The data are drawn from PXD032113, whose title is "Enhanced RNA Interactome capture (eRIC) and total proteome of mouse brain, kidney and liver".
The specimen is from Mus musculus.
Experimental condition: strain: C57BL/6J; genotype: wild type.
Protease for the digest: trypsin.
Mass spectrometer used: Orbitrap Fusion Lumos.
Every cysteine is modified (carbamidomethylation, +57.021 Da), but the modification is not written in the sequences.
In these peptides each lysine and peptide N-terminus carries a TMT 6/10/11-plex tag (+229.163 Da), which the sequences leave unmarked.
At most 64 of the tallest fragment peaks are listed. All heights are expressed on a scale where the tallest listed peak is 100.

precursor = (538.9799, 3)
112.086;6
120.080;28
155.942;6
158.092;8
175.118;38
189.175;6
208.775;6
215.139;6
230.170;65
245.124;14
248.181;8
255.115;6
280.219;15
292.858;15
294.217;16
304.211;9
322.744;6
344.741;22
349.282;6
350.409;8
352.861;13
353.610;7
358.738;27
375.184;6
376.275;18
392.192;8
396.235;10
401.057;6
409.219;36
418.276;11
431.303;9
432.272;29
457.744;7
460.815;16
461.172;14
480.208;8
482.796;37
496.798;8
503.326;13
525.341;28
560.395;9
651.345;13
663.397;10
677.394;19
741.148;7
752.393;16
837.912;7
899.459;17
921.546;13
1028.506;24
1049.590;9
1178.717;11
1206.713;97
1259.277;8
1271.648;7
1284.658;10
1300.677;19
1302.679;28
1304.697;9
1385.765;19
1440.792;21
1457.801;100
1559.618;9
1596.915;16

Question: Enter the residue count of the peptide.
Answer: The peptide has 9 residues.

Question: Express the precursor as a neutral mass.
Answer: 1613.918 Da, the result of (m/z minus 1.00728) times 3.

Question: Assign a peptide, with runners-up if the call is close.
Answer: KEFTLEFSR
Probability: 99%

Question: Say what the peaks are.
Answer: 1206.713: b6, 230.170: cleaved tag, 175.118: y1, 482.796: b4^2, 409.219: y3, 432.272: b3^2, 120.080: immonium F, 358.738: b2^2, 1028.506: y8, 677.394: b7^2, 899.459: y7, 294.217: b1^2, 752.393: y6, 245.124: y2-NH3, 651.345: y5, 1178.717: a6, 158.092: y1-NH3, 392.192: y3-NH3, 112.086: immonium R-NH3, 215.139: internal TL